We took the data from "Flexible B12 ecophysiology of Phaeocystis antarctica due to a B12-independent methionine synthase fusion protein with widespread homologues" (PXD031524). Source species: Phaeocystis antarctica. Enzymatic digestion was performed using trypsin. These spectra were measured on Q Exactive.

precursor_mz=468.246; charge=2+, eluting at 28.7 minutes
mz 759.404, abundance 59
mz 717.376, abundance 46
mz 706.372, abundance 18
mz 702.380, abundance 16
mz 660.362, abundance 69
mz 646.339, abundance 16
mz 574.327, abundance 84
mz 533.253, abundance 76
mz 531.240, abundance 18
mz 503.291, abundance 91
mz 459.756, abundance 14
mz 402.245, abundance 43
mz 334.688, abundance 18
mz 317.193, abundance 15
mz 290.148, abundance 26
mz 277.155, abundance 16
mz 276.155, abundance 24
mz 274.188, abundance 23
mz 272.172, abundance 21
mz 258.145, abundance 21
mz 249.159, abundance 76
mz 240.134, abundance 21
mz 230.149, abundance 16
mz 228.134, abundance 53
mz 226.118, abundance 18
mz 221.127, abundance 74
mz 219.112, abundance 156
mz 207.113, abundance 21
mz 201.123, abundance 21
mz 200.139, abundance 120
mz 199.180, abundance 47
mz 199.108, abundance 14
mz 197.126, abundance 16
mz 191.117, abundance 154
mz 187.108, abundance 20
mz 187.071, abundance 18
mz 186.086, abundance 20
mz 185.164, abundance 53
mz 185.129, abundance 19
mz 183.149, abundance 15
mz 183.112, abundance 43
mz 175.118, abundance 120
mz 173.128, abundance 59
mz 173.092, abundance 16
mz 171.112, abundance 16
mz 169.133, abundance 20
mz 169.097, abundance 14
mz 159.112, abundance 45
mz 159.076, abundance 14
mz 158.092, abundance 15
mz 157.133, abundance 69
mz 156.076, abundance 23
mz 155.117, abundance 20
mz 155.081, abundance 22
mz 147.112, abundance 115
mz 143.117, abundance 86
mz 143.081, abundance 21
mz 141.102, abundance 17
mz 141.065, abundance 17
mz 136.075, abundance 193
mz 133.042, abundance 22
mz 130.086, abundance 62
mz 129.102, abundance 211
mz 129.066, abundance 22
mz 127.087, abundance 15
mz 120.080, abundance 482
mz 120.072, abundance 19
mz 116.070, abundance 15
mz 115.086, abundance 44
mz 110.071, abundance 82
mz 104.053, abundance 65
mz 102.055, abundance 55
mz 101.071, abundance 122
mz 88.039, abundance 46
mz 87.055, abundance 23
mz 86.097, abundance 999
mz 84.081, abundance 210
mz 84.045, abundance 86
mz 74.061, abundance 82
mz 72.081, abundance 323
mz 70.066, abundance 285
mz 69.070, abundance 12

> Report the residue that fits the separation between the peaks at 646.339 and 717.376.
The residue matching the gap of 71.037 is alanine (A), residue mass 71.037.

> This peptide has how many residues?
9 residues in total.

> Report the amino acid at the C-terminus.
Lysine, K.

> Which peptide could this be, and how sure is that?
FAAIAGEEK (prob. 0.95)

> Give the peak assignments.
86.10 [imm L/I], 120.08 [imm F], 129.10 [y1-H2O], 84.08 [imm K-NH3], 219.11 [b2], 191.12 [a2], 147.11 [y1], 84.05 [imm E-H2O], 533.25 [y5], 130.09 [y1-NH3], 102.06 [imm E], 717.38 [y7], 290.15 [b3], 276.16 [y2], 258.15 [y2-H2O], 646.34 [y6]

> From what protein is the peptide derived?
50S ribosomal protein L10 (PANT1444_LOCUS6068, A0A7S0HIH1), residues 126 to 134.